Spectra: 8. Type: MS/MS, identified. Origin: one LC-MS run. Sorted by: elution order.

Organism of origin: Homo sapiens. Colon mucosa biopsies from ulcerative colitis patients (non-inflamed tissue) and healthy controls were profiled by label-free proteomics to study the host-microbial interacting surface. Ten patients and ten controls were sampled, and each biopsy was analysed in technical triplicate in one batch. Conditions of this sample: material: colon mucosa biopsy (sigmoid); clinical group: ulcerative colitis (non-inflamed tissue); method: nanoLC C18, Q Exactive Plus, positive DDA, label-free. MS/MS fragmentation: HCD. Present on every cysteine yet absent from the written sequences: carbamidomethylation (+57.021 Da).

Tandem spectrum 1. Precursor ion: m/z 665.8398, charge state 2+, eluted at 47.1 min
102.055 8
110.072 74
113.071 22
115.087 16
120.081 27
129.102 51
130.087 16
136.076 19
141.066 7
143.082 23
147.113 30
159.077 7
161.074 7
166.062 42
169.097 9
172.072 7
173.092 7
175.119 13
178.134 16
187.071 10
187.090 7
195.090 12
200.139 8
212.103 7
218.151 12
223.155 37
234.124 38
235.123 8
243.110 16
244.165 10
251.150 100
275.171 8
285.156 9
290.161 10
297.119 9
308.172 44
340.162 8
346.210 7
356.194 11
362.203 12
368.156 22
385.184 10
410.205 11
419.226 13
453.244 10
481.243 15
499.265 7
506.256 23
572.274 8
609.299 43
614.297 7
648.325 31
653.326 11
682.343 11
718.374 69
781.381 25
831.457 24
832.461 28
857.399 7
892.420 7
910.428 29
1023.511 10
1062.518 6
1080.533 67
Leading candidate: LHGIEGAFSGSGAK
Confidence: very high
Theoretical neutral mass: 1329.6677 Da; Backbone bonds with an ion: 12 of 13; From protein: Cytosolic non-specific dipeptidase (CNDP2, Q96KP4)
Identified fragments:
102.06 → immonium E
110.07 → immonium H
120.08 → immonium F
129.10 → y1-H2O
130.09 → y1-NH3
147.11 → y1
159.08 → internal EG-CO
187.07 → internal EG
200.14 → y2-H2O
218.15 → y2
223.16 → a2
251.15 → b2
275.17 → y3
290.16 → b3-H2O
308.17 → b3
362.20 → y4
419.23 → y5
506.26 → y6
609.30 → y13^2+
653.33 → y7
781.38 → y9
892.42 → y10-H2O
910.43 → y10
1023.51 → y11
1062.52 → y12-H2O
1080.53 → y12

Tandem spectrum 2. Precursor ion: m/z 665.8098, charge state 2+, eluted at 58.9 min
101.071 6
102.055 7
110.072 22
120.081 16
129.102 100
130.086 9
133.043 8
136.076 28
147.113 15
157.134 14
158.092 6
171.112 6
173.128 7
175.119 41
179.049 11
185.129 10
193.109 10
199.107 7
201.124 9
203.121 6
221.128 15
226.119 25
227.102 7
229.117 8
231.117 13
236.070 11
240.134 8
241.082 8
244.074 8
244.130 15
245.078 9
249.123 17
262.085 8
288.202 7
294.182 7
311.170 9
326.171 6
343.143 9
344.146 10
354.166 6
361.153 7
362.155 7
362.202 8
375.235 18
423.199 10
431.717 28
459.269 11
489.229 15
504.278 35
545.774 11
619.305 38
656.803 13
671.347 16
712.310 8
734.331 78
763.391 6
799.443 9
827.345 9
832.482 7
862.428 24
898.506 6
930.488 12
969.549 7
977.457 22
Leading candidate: [Gln->pyro-Glu]-QELDKDDESLR
Confidence: very high
Theoretical neutral mass: 1329.6048 Da; Backbone bonds with an ion: 9 of 10; From protein: Rho GDP-dissociation inhibitor 1 (ARHGDIA, P52565)
Identified fragments:
101.07 → immonium Q
102.06 → immonium E
158.09 → y1-NH3
173.13 → internal SL-CO
175.12 → y1
201.12 → internal SL
229.12 → internal LD
241.08 → b2
244.13 → internal DK
245.08 → internal DE
288.20 → y2
326.17 → a3
354.17 → b3
375.24 → y3
423.20 → y7-NH3^2+
431.72 → y7^2+
489.23 → y8^2+
504.28 → y4
545.77 → y9^2+
619.31 → y5
656.80 → precursor-H2O^2+
712.31 → b6
734.33 → y6
827.35 → b7
862.43 → y7
977.46 → y8

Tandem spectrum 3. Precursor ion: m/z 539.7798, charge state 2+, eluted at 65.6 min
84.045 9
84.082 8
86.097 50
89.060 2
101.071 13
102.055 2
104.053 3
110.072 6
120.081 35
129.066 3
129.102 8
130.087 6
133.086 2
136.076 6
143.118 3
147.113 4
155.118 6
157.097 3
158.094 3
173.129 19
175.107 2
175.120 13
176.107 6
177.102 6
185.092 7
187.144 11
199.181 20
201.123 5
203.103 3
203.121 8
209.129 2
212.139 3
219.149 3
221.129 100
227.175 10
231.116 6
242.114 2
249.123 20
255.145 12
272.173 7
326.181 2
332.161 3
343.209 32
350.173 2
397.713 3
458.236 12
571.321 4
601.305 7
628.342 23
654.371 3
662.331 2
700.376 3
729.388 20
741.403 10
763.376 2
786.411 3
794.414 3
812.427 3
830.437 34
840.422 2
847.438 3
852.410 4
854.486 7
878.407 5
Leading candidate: TFTTGLDAPR
Confidence: very high
Theoretical neutral mass: 1077.5455 Da; Backbone bonds with an ion: 8 of 9; From protein: Tenascin (TNC, P24821)
Identified fragments:
86.10 → immonium L/I
120.08 → immonium F
158.09 → y1-NH3
175.11 → internal TT-CO
175.12 → y1
185.09 → internal TT-H2O
203.10 → internal TT
221.13 → a2
231.12 → b2-H2O
249.12 → b2
255.15 → y2-NH3
272.17 → y2
326.18 → y3-NH3
332.16 → b3-H2O
343.21 → y3
350.17 → b3
458.24 → y4
571.32 → y5
628.34 → y6
729.39 → y7
812.43 → y8-H2O
830.44 → y8

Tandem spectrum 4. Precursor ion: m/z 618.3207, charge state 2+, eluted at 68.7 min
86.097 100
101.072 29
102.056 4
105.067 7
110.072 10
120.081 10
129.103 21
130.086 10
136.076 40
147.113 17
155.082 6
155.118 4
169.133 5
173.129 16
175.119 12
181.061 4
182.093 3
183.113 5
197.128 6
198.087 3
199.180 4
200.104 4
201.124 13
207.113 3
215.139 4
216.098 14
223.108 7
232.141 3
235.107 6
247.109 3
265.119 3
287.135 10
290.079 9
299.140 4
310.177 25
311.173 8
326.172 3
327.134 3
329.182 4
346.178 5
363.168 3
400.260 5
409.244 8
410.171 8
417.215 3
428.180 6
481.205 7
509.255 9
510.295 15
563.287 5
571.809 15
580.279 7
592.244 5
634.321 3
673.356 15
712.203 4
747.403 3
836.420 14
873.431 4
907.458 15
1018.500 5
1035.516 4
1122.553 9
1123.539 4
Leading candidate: ISQAYYTVYK
Confidence: very high
Theoretical neutral mass: 1234.6234 Da; Backbone bonds with an ion: 9 of 9; From protein: Annexin A3 (ANXA3, P12429)
Identified fragments:
86.10 → immonium L/I
101.07 → immonium Q
129.10 → y1-H2O
130.09 → y1-NH3
136.08 → immonium Y
147.11 → y1
173.13 → a2
183.11 → b2-H2O
198.09 → internal SQ-H2O
200.10 → internal QA
201.12 → b2
207.11 → internal AY-CO
216.10 → internal SQ
235.11 → internal AY
247.11 → internal YT-H2O
265.12 → internal YT
287.14 → internal SQA
299.14 → internal YY-CO
310.18 → y2
311.17 → b3-H2O
327.13 → internal YY
329.18 → b3
363.17 → internal QAY
409.24 → y3
410.17 → internal YYT-H2O
428.18 → internal YYT
509.26 → y8-H2O^2+
510.30 → y4
563.29 → b5
673.36 → y5
836.42 → y6
907.46 → y7
1035.52 → y8
1122.55 → y9

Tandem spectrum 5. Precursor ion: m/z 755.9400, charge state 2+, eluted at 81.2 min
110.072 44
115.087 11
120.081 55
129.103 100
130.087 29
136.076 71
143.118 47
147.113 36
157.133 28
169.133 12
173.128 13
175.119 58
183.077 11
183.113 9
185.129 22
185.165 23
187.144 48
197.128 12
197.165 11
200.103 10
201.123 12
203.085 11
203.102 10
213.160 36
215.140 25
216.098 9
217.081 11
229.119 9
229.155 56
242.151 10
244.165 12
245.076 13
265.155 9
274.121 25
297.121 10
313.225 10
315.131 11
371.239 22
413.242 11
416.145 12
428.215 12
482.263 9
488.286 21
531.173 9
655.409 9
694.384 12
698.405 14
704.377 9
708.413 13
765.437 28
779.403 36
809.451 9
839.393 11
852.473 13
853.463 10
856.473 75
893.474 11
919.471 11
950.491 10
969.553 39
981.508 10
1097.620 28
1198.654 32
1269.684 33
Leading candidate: KLATQLTGPVMPVR
Confidence: very high
Theoretical neutral mass: 1509.8701 Da; Backbone bonds with an ion: 8 of 13; From protein: Large ribosomal subunit protein eL13 (RPL13, P26373)
Identified fragments:
175.12 → y1
313.23 → b3
371.24 → y3
655.41 → b6
698.41 → y6
856.47 → y8
969.55 → y9
1097.62 → y10
1198.65 → y11
1269.68 → y12

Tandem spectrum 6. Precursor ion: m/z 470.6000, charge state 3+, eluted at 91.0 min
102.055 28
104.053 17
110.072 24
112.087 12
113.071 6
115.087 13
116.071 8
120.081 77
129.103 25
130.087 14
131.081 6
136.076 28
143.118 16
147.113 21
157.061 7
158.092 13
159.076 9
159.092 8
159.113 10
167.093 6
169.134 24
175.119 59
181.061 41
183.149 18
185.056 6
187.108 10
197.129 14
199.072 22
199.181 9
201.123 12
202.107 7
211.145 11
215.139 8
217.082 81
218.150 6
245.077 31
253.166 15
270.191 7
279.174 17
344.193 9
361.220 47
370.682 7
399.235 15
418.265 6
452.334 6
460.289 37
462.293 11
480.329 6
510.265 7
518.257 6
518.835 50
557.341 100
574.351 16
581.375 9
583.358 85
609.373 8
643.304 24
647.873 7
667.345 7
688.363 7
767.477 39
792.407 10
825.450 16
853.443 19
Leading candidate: DEELRPLPVSVR
Confidence: high
Theoretical neutral mass: 1408.7674 Da; Backbone bonds with an ion: 10 of 11; From protein: 26S proteasome non-ATPase regulatory subunit 2 (PSMD2, Q13200)
Identified fragments:
102.06 → immonium E
112.09 → immonium R-NH3
158.09 → y1-NH3
159.11 → internal VS-CO
169.13 → internal PV-CO
175.12 → y1
183.15 → internal PL-CO
187.11 → internal VS
197.13 → internal PV
211.15 → internal PL
217.08 → a2
245.08 → b2
270.19 → internal LR
279.17 → y5^2+
344.19 → y3-NH3
361.22 → y3
370.68 → b6^2+
399.24 → internal ELR
460.29 → y4
462.29 → y8^2+
480.33 → internal LRPL
518.84 → y9^2+
557.34 → y5
574.35 → y10-H2O^2+
583.36 → y10^2+
643.30 → b5
647.87 → y11^2+
767.48 → y7
825.45 → a7
853.44 → b7

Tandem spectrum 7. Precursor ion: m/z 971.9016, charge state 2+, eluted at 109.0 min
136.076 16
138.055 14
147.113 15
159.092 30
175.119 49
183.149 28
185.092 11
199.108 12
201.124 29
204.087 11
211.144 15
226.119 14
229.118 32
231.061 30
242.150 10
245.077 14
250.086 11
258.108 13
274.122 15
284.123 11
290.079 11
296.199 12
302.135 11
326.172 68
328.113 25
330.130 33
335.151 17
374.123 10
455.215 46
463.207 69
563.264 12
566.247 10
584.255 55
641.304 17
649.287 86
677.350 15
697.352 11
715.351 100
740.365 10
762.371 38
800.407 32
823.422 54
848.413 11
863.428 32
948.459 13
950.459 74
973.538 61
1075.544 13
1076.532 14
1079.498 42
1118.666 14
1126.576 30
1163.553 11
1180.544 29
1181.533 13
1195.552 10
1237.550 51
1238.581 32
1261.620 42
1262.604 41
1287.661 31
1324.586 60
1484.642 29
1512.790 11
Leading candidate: DDVECSGTESTLWQCR
Confidence: very high
Theoretical neutral mass: 1941.7833 Da; Backbone bonds with an ion: 14 of 15; From protein: Scavenger receptor cysteine-rich domain-containing protein DMBT1 (DMBT1, Q9UGM3)
Identified fragments:
159.09 → immonium W
175.12 → y1
231.06 → b2
302.14 → a3
330.13 → b3
335.15 → y2
463.21 → y3
649.29 → y4
762.37 → y5
863.43 → y6
950.46 → y7
1079.50 → y8
1180.54 → y9
1237.55 → y10
1324.59 → y11
1484.64 → y12

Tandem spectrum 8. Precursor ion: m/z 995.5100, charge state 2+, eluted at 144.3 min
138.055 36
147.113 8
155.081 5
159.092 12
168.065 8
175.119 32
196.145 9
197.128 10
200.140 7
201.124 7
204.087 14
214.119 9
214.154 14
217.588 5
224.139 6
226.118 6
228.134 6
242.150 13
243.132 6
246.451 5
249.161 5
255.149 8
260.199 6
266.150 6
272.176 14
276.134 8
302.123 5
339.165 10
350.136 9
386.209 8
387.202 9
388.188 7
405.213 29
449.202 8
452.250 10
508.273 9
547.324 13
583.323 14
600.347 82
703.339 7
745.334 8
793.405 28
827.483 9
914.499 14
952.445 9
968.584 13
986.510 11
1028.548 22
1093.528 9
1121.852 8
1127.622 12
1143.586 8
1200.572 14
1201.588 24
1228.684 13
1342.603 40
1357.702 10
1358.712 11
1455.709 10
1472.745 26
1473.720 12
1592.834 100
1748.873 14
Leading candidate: QLYIDETVNSNIPTNLR
Confidence: high
Theoretical neutral mass: 1989.0167 Da; Backbone bonds with an ion: 11 of 16; From protein: Fibrinogen beta chain (FGB, P02675)
Identified fragments:
175.12 → y1
200.14 → internal NI-CO
201.12 → internal TV
214.12 → internal VN
214.15 → a2
224.14 → b2-H2O
228.13 → internal NI
242.15 → b2
387.20 → b3-H2O
388.19 → b3-NH3
405.21 → b3
583.32 → y5-NH3
600.35 → y5
745.33 → b6-NH3
793.41 → y14^2+
827.48 → y7
914.50 → y8
986.51 → precursor-H2O^2+
1028.55 → y9
1127.62 → y10
1228.68 → y11
1357.70 → y12
1358.71 → y12 isotope
1455.71 → y13-NH3
1472.75 → y13
1748.87 → y15